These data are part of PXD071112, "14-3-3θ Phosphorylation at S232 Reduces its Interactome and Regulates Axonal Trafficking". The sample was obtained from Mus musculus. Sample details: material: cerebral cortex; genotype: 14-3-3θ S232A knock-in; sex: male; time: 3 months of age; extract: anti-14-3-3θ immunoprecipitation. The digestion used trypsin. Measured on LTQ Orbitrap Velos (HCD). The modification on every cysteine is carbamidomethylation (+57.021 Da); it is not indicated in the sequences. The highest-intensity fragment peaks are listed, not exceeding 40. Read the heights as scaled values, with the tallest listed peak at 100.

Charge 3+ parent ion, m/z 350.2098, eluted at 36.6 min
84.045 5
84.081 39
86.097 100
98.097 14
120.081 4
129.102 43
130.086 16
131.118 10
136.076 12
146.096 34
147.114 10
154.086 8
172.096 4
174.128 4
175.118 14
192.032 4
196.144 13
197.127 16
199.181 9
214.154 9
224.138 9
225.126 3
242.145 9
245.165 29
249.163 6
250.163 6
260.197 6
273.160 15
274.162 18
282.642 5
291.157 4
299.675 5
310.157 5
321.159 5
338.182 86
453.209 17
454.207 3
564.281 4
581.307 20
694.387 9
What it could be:
- LQLIKDYR 0.99
Modified residues: none | Molecular formula: C48H81N13O13 | Calculated monoisotopic mass: 1047.6077 Da | Error: -0.1 ppm | Intensity explained: 55% | Backbone bonds with an ion: 6 of 7 | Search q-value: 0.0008 | Source protein: 14-3-3 protein theta (Ywhaq, P68254) | Species: Mus musculus | Measured neutral mass: 1047.608 Da
Labelled peaks: 86.097 immonium L/I | 338.182 y2 | 84.081 immonium K-NH3 | 581.307 y4 | 453.209 y3 | 175.118 y1 | 136.076 immonium Y | 224.138 b2-H2O | 242.145 b2 | 214.154 a2 | 694.387 y5 | 84.045 immonium Q-NH3 | 282.642 y4-NH3(2+) | 321.159 y2-NH3 | 291.157 y4(2+) | 564.281 y4-NH3 | 225.126 b2-NH3